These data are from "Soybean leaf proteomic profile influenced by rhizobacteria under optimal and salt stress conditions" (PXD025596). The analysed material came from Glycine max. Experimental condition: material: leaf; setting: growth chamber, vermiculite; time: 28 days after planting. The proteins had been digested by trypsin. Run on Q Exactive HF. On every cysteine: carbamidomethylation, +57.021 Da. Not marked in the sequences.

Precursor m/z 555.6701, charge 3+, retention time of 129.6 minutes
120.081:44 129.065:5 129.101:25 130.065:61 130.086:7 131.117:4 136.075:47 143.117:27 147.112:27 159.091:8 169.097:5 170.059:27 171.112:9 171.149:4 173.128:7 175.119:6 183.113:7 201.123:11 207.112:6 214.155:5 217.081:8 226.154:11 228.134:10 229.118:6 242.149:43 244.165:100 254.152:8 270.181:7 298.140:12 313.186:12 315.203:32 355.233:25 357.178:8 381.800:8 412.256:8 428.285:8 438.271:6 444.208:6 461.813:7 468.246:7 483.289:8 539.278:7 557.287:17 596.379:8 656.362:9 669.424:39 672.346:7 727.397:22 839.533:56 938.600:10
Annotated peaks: y1 at 147.112; y2 at 244.165; y3 at 315.203; y4 at 428.285; y6 at 669.424; y8 at 839.533; y9 at 938.600; b2 at 129.065; b3 at 242.149; b4 at 357.178; b6 at 557.287; b7 at 656.362; b8 at 727.397; y1-H2O at 129.101; y1-NH3 at 130.086; y2-H2O at 226.154; b6-H2O at 539.278; a3 at 214.155; internal GI-CO at 143.117; internal AP at 169.097; internal GI at 171.112; internal TV-CO at 173.128; internal TV-H2O at 183.113; internal TV at 201.123; internal DT at 217.081; internal AVG at 228.134; internal ID at 229.118; internal VVA at 270.181; internal QLA at 313.186; internal LLQ at 355.233; internal GLLQ at 412.256
Match: AGIDTVVAVGLLQLAPK
Reliability: 0.99
Monoisotopic mass: 1663.9873 Da
Precursor error: +0.7 ppm
Share of listed intensity explained: 67%
Bond coverage: 12 of 16
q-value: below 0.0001
Order not fixed by the main ion series: A1-G2, T5-V6, G10-L11, L12-Q13